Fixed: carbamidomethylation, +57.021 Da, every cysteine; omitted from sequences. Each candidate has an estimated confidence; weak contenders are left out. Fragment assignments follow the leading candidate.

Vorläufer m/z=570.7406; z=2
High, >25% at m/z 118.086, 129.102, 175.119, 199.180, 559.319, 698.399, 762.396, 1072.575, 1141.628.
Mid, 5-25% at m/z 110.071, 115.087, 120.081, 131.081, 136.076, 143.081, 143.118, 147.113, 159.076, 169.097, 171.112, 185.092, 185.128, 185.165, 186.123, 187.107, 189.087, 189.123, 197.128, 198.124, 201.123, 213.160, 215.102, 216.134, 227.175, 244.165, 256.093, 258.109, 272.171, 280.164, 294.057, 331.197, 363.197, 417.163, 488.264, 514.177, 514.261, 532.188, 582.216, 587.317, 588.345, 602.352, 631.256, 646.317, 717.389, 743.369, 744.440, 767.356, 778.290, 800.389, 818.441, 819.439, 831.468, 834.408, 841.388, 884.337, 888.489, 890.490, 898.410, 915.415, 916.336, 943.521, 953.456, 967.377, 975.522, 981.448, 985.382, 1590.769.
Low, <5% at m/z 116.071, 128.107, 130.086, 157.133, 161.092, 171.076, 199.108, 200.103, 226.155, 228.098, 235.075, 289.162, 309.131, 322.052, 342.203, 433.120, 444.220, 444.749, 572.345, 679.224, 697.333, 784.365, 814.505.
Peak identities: 118.09: y(1)+ +V, 189.12: y(2)+ +A, 215.10: b(2)+ +VD, 417.16: b(4)+ +SD, 532.19: b(5)+ +D, 631.26: b(6)+ +V, 778.29: b(7)+ +M[Oxidation], 171.11: y(2)-H2O+, 514.18: b(5)-H2O+, 187.11: a(2)+
Rank 1: VDSDDVM[Oxidation]SSAV (good)
Formula: C44H73N11O22S | Theoretical neutral mass: 1139.4652 Da | Mass error: +1.2 ppm | Explained intensity: 13% | Backbone bonds with an ion: 7 of 10 | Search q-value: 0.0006

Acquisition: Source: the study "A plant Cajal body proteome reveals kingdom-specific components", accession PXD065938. Organism of origin: Nicotiana benthamiana. Proteins were cut into peptides with trypsin. These are deconvoluted peaks, so an ion of higher charge, the precursor included, can appear at its 1+ m/z.